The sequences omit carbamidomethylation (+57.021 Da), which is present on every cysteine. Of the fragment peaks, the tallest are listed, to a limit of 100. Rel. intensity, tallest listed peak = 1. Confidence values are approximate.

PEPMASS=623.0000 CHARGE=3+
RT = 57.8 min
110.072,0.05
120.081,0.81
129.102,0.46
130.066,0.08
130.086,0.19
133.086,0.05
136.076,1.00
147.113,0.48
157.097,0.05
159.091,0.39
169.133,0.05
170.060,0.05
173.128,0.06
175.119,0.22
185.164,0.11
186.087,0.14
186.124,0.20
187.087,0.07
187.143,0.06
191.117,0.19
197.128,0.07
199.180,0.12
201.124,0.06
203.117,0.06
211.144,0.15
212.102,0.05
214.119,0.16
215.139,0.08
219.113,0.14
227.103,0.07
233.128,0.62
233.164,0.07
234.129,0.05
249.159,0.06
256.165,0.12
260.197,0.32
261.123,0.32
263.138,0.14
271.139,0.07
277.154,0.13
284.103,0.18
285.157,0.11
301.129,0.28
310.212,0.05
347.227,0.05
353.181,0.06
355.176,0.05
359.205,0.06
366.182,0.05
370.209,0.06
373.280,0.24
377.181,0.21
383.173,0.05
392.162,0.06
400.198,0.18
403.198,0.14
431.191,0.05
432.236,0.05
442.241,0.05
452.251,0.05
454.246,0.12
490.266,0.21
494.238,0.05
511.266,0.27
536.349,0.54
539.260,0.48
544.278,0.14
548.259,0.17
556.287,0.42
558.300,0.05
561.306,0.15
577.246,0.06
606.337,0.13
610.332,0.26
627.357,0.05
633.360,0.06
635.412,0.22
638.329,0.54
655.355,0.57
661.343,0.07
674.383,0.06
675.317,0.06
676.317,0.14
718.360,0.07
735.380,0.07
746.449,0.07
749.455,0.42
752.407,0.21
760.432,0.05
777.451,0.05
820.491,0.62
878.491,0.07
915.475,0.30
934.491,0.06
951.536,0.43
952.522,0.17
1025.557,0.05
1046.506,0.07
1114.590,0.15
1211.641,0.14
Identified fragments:
y1 147.113
y2 260.197
y3 373.280
y3 2+ 187.143
y4 536.349
y5 635.412
y6 749.455
y7 820.491
y8 951.536
y9 1114.590
y10 1211.641
b2 157.097
b3 256.165
b4 442.241
b5 556.287
b6 655.355
b7 752.407
b8 915.475
b9 1046.506
y1-NH3 130.086
b5-NH3 539.260
b6-NH3 638.329
b7-NH3 735.380
a2 129.102
a6 627.357
int VP-CO 169.133
int AN 186.087
int NV-CO 186.124
int VP 197.128
int NV 214.119
int PY-CO 233.128
int YL-CO 249.159
int PY 261.123
int VY 263.138
int YL 277.154
int ANV 285.157
int WN 301.129
int NVY 377.181
int PYM 392.162
int VWN 400.198
int NVYL 490.266
int PYMAN 577.246
imm(Y) 136.076
imm(W) 159.091
int PY-CO M+1 234.129
Best hit: VGVWNVPYMANVYLIK via the M+1 peak
Estimated confidence: 90%
Competing matches: -
Modifications: none
Calculated monoisotopic mass: 1864.9910 Da
From protein: Procollagen-lysine,2-oxoglutarate 5-dioxygenase 2 (PLOD2, O00469)
Residues the ladder does not order: V1-G2

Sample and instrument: Sample origin: Homo sapiens. For digestion, trypsin was used. Precursor fragmentation: HCD.